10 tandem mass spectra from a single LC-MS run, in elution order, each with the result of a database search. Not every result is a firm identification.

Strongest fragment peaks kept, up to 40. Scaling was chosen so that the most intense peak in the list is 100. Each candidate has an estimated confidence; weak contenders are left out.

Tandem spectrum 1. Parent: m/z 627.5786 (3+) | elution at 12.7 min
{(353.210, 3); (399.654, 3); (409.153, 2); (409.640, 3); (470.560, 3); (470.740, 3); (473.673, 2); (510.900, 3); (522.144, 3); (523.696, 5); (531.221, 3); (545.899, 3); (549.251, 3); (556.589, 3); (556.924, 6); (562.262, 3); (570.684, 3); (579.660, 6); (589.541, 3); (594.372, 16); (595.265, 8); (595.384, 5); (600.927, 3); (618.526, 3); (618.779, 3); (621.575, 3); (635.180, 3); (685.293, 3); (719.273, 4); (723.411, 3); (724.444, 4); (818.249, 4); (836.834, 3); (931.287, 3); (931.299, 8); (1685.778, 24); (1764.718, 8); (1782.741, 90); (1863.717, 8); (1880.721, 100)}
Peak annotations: 353.210 -> y6-H2O++; 579.660 -> b9++; 594.372 -> y5+; 621.575 -> prec-H2O+++; 635.180 -> b10-H2O++; 723.411 -> y6+; 931.299 -> b8-H3PO4+; 1880.721 -> prec+
Putative peptide: HQAS(+79.97)DS(+79.97)ENEEPPKPR
Probability: 0.60

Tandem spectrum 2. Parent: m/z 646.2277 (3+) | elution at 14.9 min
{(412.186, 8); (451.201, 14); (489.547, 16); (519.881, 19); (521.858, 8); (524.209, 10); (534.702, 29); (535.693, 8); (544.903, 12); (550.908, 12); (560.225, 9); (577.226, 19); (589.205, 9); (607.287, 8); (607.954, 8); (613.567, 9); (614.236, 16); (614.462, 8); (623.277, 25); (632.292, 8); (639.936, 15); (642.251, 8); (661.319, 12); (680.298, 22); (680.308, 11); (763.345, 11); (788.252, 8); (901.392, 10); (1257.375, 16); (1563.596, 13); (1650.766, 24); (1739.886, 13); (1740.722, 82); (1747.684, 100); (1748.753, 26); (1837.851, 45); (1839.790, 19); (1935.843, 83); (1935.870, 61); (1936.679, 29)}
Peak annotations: 524.209 -> b5+; 613.567 -> prec-H3PO4+++; 623.277 -> b6+; 680.298 -> b7+; 763.345 -> y7+; 1257.375 -> y10+
Putative peptide: SPHSDVGC(+57.02)S(+79.97)S(+79.97)DEDGTVK
Probability: 0.80

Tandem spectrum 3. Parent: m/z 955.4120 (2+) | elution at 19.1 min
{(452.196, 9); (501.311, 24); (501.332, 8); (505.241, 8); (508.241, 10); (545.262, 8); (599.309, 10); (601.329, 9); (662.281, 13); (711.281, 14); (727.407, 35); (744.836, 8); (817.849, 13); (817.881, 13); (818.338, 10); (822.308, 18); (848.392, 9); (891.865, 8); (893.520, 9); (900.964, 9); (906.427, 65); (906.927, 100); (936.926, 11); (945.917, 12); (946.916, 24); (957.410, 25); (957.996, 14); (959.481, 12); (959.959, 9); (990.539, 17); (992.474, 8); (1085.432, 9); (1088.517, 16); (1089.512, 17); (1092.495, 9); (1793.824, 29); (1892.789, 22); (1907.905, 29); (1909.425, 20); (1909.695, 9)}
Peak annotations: 501.311 -> y4+; 662.281 -> b5+; 727.407 -> y6+; 817.849 -> y13++; 822.308 -> b6+; 906.427 -> prec-H3PO4++; 906.927 -> prec-H3PO4++ isotope; 946.916 -> prec-NH3++; 990.539 -> y9-H3PO4+; 1085.432 -> b9-H3PO4+; 1088.517 -> y9+; 1089.512 -> y9+ isotope
Putative peptide: FQEQEC(+57.02)PPS(+79.97)PEPTRK
Probability: 0.90
From protein: Ras-related protein R-Ras2 (RRAS2, P62070) | Location: 178-192 | Organism: Homo sapiens

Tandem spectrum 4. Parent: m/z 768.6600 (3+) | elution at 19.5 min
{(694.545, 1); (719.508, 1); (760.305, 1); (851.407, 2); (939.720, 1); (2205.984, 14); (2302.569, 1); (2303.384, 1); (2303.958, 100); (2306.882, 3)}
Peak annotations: 760.305 -> y13++; 851.407 -> y7+; 2303.958 -> prec+
Putative peptide: ESSPTSPVAETEGT(+79.97)IMEESSR
Probability: 0.15
Competing matches: ESSPTSPVAETEGTIMEES(+79.97)SR, probability 0.15; ESSPTSPVAETEGTIMEESS(+79.97)R, probability 0.10; ESSPTSPVAET(+79.97)EGTIMEESSR, probability 0.05
Too few site-determining ions to place the modification firmly.

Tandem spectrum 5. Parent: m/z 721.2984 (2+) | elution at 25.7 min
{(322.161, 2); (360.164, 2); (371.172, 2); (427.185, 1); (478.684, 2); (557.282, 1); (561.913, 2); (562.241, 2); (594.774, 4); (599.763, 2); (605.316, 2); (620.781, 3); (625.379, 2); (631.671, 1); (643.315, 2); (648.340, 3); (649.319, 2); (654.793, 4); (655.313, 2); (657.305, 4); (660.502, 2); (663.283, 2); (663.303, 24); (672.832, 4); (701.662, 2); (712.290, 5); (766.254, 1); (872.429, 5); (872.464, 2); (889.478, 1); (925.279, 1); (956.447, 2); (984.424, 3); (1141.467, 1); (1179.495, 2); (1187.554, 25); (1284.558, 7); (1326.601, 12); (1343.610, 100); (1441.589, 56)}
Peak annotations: 478.684 -> b9-H3PO4++; 648.340 -> y6+; 712.290 -> prec-H2O++; 872.429 -> y8+; 925.279 -> b8+; 1187.554 -> y11+; 1441.589 -> prec+
Putative peptide: S(+79.97)SPSMSHMEALGK
Probability: 0.45
Competing matches: SS(+79.97)PSMSHMEALGK, probability 0.45
Too few site-determining ions to place the modification firmly.
From protein: Calmodulin-regulated spectrin-associated protein 3 (CAMSAP3, Q9P1Y5) | Location: 379-391 | Organism: Homo sapiens

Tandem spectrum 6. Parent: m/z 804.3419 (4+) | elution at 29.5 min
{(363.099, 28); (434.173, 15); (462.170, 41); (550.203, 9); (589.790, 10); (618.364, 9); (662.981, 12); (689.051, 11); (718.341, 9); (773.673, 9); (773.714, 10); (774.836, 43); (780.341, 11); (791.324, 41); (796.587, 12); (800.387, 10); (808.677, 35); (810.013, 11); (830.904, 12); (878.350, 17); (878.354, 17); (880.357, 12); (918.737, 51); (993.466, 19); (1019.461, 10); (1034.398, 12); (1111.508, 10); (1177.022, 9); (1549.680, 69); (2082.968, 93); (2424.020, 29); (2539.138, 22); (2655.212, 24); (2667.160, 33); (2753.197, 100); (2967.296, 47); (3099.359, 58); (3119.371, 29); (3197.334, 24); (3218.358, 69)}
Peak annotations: 363.099 -> b3+; 434.173 -> a4+; 462.170 -> b4+; 791.324 -> b7+; 800.387 -> y6-H2O+; 808.677 -> y20+++; 878.354 -> b8+; 993.466 -> y16++; 1034.398 -> b10-H3PO4+; 2082.968 -> y17+; 2424.020 -> y20+; 2655.212 -> y23-H3PO4+; 2753.197 -> y23+; 2967.296 -> y25+
Putative peptide: C(+57.02)SDVSELSSS(+79.97)PPGPYHQEPYVC(+57.02)KPEER
Probability: 0.75
Competing matches: C(+57.02)SDVSELSS(+79.97)SPPGPYHQEPYVC(+57.02)KPEER, probability 0.15
Too few site-determining ions to place the modification firmly.
From protein: 5'-AMP-activated protein kinase subunit beta-1 (PRKAB1, Q9Y478) | Location: 173-199 | Organism: Homo sapiens

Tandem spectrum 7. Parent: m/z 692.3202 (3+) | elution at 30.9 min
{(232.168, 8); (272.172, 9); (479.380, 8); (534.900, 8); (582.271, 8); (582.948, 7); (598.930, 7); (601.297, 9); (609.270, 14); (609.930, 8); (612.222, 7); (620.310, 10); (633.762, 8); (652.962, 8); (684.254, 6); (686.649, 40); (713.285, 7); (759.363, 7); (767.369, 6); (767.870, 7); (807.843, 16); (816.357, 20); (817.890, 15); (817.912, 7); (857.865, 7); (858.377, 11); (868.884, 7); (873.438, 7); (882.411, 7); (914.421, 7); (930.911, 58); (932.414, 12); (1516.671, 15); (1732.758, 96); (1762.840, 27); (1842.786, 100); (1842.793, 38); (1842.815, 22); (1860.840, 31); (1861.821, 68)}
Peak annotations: 272.172 -> y2+; 686.649 -> prec-NH3+++; 767.369 -> y13-H3PO4++; 767.870 -> y13-H3PO4++ isotope; 807.843 -> y13-NH3++; 816.357 -> y13++; 817.890 -> y14-H3PO4++; 930.911 -> y15++; 1516.671 -> y12+; 1732.758 -> y14+; 1762.840 -> y15-H3PO4+; 1842.793 -> y15-H2O+
Putative peptide: TLQTDSIDSFETQRT(+79.97)PR
Probability: 0.55
Competing matches: TLQTDS(+79.97)IDSFETQRTPR, probability 0.15; TLQTDSIDS(+79.97)FETQRTPR, probability 0.10; TLQTDSIDSFET(+79.97)QRTPR, probability 0.10
Too few site-determining ions to place the modification firmly.
From protein: Retinoblastoma-associated protein (RB1, P06400) | Location: 342-358 | Organism: Homo sapiens

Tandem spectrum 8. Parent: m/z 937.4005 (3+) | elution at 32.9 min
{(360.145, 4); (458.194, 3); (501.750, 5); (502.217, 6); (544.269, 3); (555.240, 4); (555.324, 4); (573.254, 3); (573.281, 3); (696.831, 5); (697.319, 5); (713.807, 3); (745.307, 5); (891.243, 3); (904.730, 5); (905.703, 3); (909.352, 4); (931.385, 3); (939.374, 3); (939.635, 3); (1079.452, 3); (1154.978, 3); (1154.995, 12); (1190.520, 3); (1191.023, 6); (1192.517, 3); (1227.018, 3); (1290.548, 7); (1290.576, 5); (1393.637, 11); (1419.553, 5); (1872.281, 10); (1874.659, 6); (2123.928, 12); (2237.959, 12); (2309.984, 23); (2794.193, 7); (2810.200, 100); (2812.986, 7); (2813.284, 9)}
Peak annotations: 360.145 -> b3+; 502.217 -> b5+; 555.240 -> b6-H2O+; 573.254 -> b6+; 696.831 -> y12++; 745.307 -> b8+; 1154.995 -> y22++; 1190.520 -> y23++; 1191.023 -> y23++ isotope; 1290.548 -> y25++; 2237.959 -> y21+; 2810.200 -> prec+
Putative peptide: TEEAAADGGGGMQNEPLTPGY(+79.97)HGFPAR
Probability: 0.55
Competing matches: TEEAAADGGGGMQNEPLT(+79.97)PGYHGFPAR, probability 0.35
Too few site-determining ions to place the modification firmly.
From protein: Isoform 6 of RNA binding protein fox-1 homolog 2 (RBFOX2, O43251-6) | Location: 50-76 | Organism: Homo sapiens

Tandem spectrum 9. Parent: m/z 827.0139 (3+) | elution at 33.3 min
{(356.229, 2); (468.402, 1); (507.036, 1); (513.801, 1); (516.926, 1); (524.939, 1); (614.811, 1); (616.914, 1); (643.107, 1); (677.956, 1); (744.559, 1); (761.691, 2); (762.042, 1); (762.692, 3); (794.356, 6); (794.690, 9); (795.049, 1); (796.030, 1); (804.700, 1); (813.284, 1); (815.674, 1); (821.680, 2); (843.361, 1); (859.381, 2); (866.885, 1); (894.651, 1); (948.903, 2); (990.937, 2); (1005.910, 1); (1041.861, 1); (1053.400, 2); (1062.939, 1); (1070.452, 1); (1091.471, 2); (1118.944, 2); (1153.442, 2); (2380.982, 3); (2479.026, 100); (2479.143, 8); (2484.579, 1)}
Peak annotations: 356.229 -> b3+; 614.811 -> y11-H3PO4++; 794.356 -> prec-H3PO4+++; 794.690 -> prec-H3PO4+++ isotope; 948.903 -> y17-H3PO4++; 1053.400 -> y18-H2O++; 1118.944 -> y19++; 1153.442 -> b10+; 2479.026 -> prec+
Putative peptide: NKLEGDS(+79.97)DVDS(+79.97)ELEDRVDGVK
Probability: 0.60

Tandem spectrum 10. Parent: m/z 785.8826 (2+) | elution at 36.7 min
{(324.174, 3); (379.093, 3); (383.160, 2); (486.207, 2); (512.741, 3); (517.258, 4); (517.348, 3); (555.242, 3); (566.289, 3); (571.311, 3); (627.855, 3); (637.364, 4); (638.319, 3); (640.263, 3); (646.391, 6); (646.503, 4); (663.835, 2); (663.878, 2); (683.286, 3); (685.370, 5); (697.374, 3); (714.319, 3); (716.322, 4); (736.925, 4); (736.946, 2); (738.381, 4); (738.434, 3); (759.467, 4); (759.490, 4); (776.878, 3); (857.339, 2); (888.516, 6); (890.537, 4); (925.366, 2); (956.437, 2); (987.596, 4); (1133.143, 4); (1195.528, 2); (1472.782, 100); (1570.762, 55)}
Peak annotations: 486.207 -> b5-H3PO4+; 517.348 -> y4+; 627.855 -> y11-H2O++; 646.391 -> y5+; 663.835 -> b12-H3PO4++; 714.319 -> b7-H3PO4+; 759.467 -> y6+; 776.878 -> prec-H2O++; 888.516 -> y7+; 925.366 -> b8+; 956.437 -> b9-H3PO4+; 987.596 -> y8+; 1570.762 -> prec+
Putative peptide: MS(+79.97)VDAVEIETLRK
Probability: 0.90
From protein: General transcription factor II-I (GTF2I, P78347) | Location: 102-114 | Organism: Homo sapiens

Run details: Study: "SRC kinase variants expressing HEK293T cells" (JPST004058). Sample organism: Homo sapiens. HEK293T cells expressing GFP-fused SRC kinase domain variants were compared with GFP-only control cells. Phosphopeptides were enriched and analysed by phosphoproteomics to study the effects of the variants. Conditions of this sample: strain: HEK293T; material: cell lysate; extract: TiO2 phosphopeptide enrichment; genotype: GFP only (control). Proteolytic enzyme: trypsin.